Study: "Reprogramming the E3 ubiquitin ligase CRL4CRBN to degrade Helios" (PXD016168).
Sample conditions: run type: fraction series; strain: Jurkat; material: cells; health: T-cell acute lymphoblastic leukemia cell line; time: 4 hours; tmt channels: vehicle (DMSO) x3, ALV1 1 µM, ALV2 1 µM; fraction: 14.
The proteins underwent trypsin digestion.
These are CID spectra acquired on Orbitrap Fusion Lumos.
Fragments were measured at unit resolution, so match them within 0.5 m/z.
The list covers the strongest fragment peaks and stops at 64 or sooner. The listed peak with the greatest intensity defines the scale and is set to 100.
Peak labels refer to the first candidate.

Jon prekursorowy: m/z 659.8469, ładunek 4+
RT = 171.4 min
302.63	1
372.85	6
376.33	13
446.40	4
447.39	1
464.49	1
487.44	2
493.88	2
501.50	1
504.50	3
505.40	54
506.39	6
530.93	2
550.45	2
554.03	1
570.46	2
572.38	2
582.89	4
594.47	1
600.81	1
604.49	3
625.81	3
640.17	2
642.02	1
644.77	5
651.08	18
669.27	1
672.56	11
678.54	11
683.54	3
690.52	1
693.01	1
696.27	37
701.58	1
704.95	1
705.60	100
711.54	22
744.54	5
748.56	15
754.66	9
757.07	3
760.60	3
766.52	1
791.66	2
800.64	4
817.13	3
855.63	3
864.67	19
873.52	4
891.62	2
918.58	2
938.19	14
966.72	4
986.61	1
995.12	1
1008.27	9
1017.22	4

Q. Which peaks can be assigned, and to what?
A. 705.60 y4; 505.40 y2; 864.67 b14++; 938.19 b15++; 376.33 y1; 1008.27 b17-H2O++; 506.39 y2 M+1; 744.54 y5-H2O; 873.52 b7; 1017.22 b17++; 966.72 b16++; 800.64 b13++; 604.49 y3; 760.60 y11-H2O++; 757.07 b12++; 817.13 y12-H2O++

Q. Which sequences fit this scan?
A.
1. [TMT6plex]-GDVAEGDLIEHFSQFGTVEK[TMT6plex]: very high

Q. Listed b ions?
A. b7, b12, b13, b14, b15, b16 and b17.

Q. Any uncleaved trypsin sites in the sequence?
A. Missed cleavages: none.

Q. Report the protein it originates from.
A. Heterogeneous nuclear ribonucleoprotein A0 (HNRNPA0, Q13151), residues 107 to 126.

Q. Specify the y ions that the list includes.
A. y1, y2, y3 and y4.